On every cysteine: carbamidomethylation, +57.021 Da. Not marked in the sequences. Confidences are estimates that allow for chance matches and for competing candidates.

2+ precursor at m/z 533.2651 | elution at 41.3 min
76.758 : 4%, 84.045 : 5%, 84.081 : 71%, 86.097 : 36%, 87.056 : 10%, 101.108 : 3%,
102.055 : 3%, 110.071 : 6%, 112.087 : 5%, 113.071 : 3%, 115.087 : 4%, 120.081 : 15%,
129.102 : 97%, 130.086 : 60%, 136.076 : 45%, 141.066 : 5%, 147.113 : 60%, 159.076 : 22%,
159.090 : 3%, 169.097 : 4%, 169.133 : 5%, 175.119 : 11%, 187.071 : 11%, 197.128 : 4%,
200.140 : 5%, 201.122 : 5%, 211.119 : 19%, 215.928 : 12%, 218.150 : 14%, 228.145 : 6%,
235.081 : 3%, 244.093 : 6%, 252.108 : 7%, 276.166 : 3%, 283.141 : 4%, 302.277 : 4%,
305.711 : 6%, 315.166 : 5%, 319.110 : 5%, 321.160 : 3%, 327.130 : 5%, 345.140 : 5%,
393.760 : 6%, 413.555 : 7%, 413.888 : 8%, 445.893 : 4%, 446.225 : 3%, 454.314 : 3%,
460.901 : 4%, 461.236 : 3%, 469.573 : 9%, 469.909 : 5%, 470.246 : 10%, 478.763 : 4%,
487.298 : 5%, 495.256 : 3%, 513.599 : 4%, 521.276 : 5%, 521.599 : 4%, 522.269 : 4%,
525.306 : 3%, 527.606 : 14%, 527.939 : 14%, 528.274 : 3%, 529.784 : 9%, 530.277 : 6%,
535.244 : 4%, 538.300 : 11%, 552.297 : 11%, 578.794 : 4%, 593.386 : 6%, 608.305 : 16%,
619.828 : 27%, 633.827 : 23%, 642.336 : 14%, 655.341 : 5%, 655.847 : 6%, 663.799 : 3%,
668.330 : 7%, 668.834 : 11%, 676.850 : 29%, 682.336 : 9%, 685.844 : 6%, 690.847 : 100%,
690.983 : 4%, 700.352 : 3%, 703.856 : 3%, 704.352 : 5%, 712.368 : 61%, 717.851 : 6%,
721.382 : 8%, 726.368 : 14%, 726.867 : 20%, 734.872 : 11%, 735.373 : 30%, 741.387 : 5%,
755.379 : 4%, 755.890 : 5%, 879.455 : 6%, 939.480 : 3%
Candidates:
1. DAGTISGMSVK, probability 0.99
PTMs: none | Chemical formula: C43H76N12O17S | Bond coverage: 6 of 10 | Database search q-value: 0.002 | Protein: Molecular chaperones GRP78/BiP/KAR2, HSP70 superfamily (HSP, D7FQC8) | Taxon: Ectocarpus siliculosus
Assignments: y1 147.113; y5 521.276; y6 608.305; y7 721.382; y9 879.455; b2 187.071; b3 244.093; b4 345.140; y1-18 129.102; y1-17 130.086; b4-18 327.130; a2 159.076; Imm-K-17 84.081; Imm-L/I 86.097; Imm-K 101.108

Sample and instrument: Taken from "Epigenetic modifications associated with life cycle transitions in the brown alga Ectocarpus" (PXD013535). Sample source (organism): Ectocarpus siliculosus. Sample details: strain: Ec32; material: histones from isolated nuclei; extract: acid-extracted histones, SDS-PAGE gel band, protease digest. Protein digestion was performed with trypsin. Instrument: Q Exactive HF-X (fragmentation by HCD).